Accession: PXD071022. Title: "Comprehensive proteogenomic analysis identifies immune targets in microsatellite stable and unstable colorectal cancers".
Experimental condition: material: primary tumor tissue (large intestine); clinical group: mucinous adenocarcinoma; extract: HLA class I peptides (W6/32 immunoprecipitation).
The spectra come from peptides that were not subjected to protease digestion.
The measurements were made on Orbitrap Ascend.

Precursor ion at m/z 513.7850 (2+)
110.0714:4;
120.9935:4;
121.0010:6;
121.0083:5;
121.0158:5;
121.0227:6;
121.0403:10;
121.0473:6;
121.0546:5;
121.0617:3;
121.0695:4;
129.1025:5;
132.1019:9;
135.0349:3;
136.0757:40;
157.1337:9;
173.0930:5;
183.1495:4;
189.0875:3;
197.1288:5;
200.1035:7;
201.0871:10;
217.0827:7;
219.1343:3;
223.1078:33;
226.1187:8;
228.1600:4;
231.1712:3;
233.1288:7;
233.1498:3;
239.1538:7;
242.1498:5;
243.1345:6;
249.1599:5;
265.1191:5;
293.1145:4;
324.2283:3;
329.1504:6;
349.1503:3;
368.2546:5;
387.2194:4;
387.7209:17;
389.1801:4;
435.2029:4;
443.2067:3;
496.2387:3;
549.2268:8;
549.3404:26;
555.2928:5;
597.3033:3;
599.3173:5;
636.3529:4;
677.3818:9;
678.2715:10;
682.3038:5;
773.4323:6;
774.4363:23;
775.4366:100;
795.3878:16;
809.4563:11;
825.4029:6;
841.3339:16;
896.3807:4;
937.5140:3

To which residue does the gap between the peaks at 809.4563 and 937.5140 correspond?
The interval measures 128.0577 and matches glutamine (Q), residue mass 128.0586.

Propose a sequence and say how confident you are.
LPLPQPYQA
Conf.: 0.90
Competing matches: none

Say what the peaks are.
136.0757 = immonium Y | 183.1495 = a2 | 200.1035 = y2-H2O | 201.0871 = y2-NH3 | 324.2283 = b3 | 549.3404 = b5 | 809.4563 = b7 | 937.5140 = b8

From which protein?
RNA-binding protein 10 (RBM10, P98175), residues 270 to 278.

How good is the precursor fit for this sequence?
The calculated m/z comes out at 513.7846, for an error of +0.8 ppm.